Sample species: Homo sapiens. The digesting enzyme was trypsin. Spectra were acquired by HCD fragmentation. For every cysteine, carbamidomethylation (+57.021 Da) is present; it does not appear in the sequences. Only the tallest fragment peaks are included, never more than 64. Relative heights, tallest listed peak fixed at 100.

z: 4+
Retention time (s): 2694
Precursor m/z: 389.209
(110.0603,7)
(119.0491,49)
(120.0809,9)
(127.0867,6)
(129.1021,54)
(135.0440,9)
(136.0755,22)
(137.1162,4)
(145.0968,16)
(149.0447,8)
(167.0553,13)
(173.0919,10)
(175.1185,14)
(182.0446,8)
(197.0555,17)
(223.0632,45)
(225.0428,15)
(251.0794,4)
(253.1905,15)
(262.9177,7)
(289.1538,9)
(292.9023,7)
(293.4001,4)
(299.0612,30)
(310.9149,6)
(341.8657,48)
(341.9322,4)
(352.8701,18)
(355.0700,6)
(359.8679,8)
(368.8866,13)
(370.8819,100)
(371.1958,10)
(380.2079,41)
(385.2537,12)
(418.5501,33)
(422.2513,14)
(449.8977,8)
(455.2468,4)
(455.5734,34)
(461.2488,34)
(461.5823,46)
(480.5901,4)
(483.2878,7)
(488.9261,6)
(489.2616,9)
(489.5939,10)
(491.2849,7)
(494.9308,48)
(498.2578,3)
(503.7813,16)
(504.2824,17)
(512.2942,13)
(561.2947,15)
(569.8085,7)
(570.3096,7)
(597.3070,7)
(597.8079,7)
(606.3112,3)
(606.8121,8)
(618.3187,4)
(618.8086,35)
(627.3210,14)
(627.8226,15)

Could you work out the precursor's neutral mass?
Evaluating 4 × (m/z − 1.00728) gives 1552.807 Da.

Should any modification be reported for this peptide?
No modifications to list.

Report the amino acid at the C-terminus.
Arginine, R.

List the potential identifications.
ATKDDYYRRPLR (98%)

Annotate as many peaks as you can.
175.12 (y1), 385.25 (y3), 512.29 (y7^2), 341.87 (y7^3), 569.81 (y8^2), 380.21 (y8^3), 627.32 (y9^2), 418.55 (y9^3), 461.25 (y10^3), 494.93 (y11^3), 173.09 (b2), 422.25 (y6-17^2), 503.78 (y7-17^2), 561.29 (y8-17^2), 618.32 (y9-18^2), 618.81 (y9-17^2), 145.10 (a2), 136.08 (immonium Y), 461.58 (y10^3 isotope), 504.28 (y7-17^2 isotope), 570.31 (y8^2 isotope), 627.82 (y9^2 isotope)